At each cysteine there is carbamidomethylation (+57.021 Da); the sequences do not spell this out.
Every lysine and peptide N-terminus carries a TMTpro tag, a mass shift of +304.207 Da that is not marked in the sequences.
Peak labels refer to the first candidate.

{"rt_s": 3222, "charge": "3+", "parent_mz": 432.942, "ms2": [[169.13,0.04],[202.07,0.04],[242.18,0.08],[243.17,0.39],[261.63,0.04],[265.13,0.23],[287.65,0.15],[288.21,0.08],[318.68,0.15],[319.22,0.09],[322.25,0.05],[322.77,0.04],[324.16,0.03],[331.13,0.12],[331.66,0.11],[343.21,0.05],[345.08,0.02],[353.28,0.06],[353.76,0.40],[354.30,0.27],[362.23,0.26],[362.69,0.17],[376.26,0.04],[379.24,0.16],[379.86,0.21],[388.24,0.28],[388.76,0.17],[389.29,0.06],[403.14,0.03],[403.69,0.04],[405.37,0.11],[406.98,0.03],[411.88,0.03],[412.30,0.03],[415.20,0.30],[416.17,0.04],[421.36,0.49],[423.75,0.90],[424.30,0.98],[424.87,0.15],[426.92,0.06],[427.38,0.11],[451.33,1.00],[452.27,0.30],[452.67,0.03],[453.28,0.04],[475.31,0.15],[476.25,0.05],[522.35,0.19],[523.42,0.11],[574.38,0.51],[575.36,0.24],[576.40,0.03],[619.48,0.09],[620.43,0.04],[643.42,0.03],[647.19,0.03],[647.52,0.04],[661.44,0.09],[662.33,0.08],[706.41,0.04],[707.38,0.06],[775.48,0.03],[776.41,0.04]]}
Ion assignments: 261.63: y2(2+), 318.68: y3(2+), 331.13: b4(2+), 362.69: y4(2+), 379.24: b5-H2O(2+), 388.24: b5(2+), 411.88: y5(2+), 423.75: b6(2+), 451.33: y1, 452.27: y1 isotope, 475.31: b2, 476.25: b2 isotope, 522.35: y2, 574.38: b3, 575.36: b3 isotope, 643.42: b4-H2O, 661.44: b4, 706.41: y4-NH3, 775.48: b5
Possible peptides: {"GLVSNAK": "99%"}
Chemical formula: C45[13C]14H103N11[15N]4O16; Calculated monoisotopic mass: 1295.8058 Da; Share of listed intensity explained: 43%; Bonds covered: 5 of 6; Source protein: DNA-directed RNA polymerase subunit beta' (rpoC, A0ABY3WDV2); Residues: 822-828; Precursor neutral mass: 1295.804 Da

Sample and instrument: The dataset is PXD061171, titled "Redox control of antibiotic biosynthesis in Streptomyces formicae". The sample is from Streptomyces formicae. The proteins were cleaved with trypsin. MS2 spectra: CID, acquired on Orbitrap Eclipse. Fragment m/z values are accurate only to about 0.5.